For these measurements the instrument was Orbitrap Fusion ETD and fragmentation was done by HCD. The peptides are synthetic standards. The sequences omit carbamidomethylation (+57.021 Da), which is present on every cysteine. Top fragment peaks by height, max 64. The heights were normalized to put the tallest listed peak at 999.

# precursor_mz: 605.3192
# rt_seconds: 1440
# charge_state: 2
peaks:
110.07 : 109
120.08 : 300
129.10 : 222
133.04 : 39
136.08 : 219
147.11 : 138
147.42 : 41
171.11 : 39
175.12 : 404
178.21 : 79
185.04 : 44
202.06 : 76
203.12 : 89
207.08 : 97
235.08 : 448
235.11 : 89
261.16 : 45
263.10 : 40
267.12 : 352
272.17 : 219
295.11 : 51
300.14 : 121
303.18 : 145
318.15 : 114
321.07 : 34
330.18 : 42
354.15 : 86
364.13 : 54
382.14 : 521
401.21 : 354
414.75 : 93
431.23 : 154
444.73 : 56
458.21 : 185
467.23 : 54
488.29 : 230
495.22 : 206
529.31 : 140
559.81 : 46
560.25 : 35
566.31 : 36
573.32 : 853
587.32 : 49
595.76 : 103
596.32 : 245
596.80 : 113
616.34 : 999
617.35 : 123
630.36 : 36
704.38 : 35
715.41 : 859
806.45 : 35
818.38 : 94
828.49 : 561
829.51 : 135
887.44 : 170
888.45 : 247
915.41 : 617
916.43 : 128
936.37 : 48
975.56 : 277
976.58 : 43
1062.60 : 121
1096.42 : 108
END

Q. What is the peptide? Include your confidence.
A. M[Oxidation]SFLVSKPER
Assignment confidence: 0.99

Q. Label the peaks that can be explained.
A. {"imm. F": 120.08, "y1": 175.12, "a2": 207.08, "b2": 235.08, "internal-SF": 235.11, "internal-FL": 261.16, "b3-CH4SO": 318.15, "a3": 354.15, "b3-H2O": 364.13, "b3": 382.14, "y3": 401.21, "y7++": 414.75, "b4-CH4SO": 431.23, "b8-H2O++": 444.73, "a4": 467.23, "y8++": 488.29, "b4": 495.22, "y4": 529.31, "p-CH4SO++": 573.32, "p-H2O++": 596.32, "p-NH3++": 596.80, "y5": 616.34, "y5 iso1": 617.35, "y6": 715.41, "y7": 828.49, "b8-H2O": 888.45, "y8": 975.56, "y8 iso1": 976.58, "y9": 1062.60}

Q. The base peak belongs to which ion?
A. The peak at m/z 616.34 belongs to y5, i.e. the last 5 residues (SKPER), charge 1+.

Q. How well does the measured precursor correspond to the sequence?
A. m/z calculated: 605.3184. Resulting error: +1.2 ppm.

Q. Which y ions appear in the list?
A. y1, y3, y4, y5, y6, y7, y8 and y9.